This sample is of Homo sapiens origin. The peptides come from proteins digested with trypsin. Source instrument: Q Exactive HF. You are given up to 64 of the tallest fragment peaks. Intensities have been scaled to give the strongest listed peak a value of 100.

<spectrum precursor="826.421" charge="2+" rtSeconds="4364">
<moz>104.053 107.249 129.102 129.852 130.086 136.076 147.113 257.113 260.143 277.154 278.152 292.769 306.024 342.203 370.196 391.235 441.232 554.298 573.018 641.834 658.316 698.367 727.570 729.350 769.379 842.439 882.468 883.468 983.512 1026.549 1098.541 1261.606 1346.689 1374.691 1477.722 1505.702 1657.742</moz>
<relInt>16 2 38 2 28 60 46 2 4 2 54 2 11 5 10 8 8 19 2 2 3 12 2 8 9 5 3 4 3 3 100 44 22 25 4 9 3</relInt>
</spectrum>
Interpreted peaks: y1 at 147.113, y2 at 278.152, y3 at 391.235, y4 at 554.298, b9 at 1098.541, b10 at 1261.606, b11 at 1374.691, b12 at 1505.702, y1-H2O at 129.102, y1-NH3 at 130.086, y2-H2O at 260.143, a11 at 1346.689, a12 at 1477.722, int. YL at 277.154, imm M at 104.053, imm Y at 136.076
Peptide call: C[+57.0215]FVSYVRSVYLMK
Confidence in the match: good, 90%
Calculated mass: 1650.8262 Da
Matched intensity: 83%
Bonds covered: 4 of 12
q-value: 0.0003
Protein: Probable ATP-dependent RNA helicase DDX10 (DDX10, Q13206)
Protein positions: 471-483
Taxon: Homo sapiens
Residues the ladder does not order: C1-V9